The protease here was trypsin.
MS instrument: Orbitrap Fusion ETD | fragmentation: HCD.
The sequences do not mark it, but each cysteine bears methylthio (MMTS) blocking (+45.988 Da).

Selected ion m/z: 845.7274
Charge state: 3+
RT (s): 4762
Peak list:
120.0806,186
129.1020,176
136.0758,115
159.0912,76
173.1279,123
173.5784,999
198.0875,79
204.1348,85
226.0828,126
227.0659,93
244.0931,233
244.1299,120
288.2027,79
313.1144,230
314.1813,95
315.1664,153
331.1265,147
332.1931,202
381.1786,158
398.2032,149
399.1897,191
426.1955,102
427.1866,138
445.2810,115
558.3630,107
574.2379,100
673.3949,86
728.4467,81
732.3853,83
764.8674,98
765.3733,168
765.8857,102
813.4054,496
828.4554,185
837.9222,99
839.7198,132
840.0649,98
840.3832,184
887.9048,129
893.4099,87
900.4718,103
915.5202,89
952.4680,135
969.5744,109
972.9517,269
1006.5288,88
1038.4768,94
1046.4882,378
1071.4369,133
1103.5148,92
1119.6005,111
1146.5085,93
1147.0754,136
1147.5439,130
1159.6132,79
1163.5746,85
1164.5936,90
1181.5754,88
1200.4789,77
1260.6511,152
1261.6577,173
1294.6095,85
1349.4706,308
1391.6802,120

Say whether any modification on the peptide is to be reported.
Nope.

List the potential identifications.
QDSIFGLCPHMTEDNKDLIQGK (prob. 99%)

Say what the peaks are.
120.0806 → F immonium
129.1020 → y1-H2O
204.1348 → y2
226.0828 → b2-H2O
227.0659 → b2-NH3
244.0931 → b2
244.1299 → internal KD
313.1144 → b3-H2O
314.1813 → y3-H2O
315.1664 → y3-NH3
331.1265 → b3
332.1931 → y3
426.1955 → b4-H2O
427.1866 → b4-NH3
445.2810 → y4
558.3630 → y5
673.3949 → y6
764.8674 → y13^2+
765.3733 → y13^2+ isotope
813.4054 → y14^2+
839.7198 → parent-H2O^3+
840.0649 → parent-NH3^3+
887.9048 → y15^2+
915.5202 → y8
972.9517 → y17^2+
1046.4882 → y18^2+
1159.6132 → y10
1260.6511 → y11
1261.6577 → y11 isotope
1391.6802 → y12

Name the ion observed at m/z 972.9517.
That's y17^2+ at m/z 972.9517, in other words the last 17 residues (GLCPHMTEDNKDLIQGK), charge 2+.

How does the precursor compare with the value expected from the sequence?
The mass error is 0.0 ppm, as the calculated m/z is 845.7274.

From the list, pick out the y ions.
y2, y3, y4, y5, y6, y8, y10, y11, y12, y13, y14, y15, y17 and y18.

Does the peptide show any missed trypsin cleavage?
It contains 1, located after K16.